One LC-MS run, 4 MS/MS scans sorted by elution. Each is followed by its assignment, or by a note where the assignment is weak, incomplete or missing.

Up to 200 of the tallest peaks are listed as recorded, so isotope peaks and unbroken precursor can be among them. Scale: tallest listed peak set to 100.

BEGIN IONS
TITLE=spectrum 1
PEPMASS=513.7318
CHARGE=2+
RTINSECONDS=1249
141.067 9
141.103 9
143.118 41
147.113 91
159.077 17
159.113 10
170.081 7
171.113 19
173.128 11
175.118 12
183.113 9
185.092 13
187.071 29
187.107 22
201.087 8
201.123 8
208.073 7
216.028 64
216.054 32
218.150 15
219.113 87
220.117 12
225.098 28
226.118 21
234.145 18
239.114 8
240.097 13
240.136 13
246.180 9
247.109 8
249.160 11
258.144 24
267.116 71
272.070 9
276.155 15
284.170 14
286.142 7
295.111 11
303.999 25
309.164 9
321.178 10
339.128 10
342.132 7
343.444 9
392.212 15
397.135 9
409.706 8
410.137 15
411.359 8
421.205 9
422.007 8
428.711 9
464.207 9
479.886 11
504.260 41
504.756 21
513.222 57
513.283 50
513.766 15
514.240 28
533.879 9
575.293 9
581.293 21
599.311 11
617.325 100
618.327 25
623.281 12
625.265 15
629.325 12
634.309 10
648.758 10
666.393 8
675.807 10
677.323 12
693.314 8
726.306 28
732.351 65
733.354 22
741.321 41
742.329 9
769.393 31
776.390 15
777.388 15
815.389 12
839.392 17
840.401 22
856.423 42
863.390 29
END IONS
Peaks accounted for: y1 = 147.11; y2 = 234.15; y4 = 392.21; y6 = 617.33; y6++ = 309.16; y7 = 732.35; y8 = 863.39; b2 = 295.11; b3 = 410.14; y6-H2O = 599.31; a2 = 267.12; y6 isotope = 618.33; y7 isotope = 733.35
Top candidate: YMDPQSASK
Match confidence: 0.80
Not ruled out: something else [0.20]

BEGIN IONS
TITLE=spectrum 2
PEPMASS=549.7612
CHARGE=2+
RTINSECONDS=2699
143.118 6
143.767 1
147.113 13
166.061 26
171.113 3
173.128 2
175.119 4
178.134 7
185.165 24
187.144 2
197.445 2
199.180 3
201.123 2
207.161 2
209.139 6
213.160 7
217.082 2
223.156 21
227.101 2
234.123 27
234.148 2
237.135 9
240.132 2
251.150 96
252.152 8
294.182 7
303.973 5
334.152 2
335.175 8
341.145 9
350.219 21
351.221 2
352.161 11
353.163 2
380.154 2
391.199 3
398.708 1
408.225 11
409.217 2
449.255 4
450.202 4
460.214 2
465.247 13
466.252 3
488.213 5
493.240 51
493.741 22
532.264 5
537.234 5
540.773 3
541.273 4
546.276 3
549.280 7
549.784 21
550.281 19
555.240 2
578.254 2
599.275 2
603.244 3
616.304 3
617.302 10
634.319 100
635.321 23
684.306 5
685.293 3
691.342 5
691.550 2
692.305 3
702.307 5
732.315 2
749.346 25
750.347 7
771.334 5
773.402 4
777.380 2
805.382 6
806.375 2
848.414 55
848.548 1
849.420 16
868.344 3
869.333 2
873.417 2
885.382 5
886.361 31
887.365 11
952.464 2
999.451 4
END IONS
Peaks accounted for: y1 = 147.11; y4 = 537.23; y5 = 684.31; y8 = 999.45; b2 = 201.12; b6 = 691.34; a2 = 173.13
Top candidate: VTDVFETC(+57.02)K
Match confidence: 0.70
Not ruled out: something else [0.30]
Likely co-fragmented peptide: LHVDPENFK, 2+, precursor 549.78. Ions: b2 = 251.15; y2 = 294.18; b3 = 350.22; y3 = 408.23; b4 = 465.25; y5 = 634.32; y6 = 749.35; b7 = 805.38; y7 = 848.41

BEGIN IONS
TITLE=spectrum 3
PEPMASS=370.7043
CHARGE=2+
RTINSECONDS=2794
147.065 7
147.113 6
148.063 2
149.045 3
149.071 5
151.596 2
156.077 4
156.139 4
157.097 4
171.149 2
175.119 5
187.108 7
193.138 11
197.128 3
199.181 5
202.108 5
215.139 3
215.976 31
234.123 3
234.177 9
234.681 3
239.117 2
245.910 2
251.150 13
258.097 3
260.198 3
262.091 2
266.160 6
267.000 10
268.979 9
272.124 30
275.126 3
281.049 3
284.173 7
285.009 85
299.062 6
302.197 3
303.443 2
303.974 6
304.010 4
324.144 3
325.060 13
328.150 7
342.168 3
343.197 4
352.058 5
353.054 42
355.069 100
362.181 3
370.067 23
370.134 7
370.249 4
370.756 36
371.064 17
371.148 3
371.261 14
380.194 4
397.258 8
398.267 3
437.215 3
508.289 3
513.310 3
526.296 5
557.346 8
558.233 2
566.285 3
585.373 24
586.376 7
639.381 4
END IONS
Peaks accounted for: no assignments
Top candidate: no reliable match

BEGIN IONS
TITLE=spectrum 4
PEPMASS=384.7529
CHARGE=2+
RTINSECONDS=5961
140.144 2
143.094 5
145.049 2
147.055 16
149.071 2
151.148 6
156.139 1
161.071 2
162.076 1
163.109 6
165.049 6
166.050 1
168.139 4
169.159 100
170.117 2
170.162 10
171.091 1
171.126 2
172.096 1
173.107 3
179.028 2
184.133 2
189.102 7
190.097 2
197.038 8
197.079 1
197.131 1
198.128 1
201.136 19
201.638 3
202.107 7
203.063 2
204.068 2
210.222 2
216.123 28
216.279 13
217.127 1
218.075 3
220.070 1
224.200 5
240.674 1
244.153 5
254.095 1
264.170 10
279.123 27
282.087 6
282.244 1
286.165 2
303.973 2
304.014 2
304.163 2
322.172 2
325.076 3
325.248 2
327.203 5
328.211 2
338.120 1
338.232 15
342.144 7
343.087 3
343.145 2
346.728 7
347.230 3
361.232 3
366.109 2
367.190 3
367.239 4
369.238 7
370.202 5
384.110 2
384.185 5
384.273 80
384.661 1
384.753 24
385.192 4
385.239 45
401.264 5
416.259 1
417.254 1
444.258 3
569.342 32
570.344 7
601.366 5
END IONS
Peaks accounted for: no assignments
Top candidate: not identified

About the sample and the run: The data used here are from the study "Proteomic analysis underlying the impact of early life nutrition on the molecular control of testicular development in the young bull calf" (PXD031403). The sample was prepared from Bos taurus. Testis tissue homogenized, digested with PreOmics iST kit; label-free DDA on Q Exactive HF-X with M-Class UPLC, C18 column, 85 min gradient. Conditions of this sample: material: testes parenchyma. enzyme=trypsin. Dissociation method: HCD.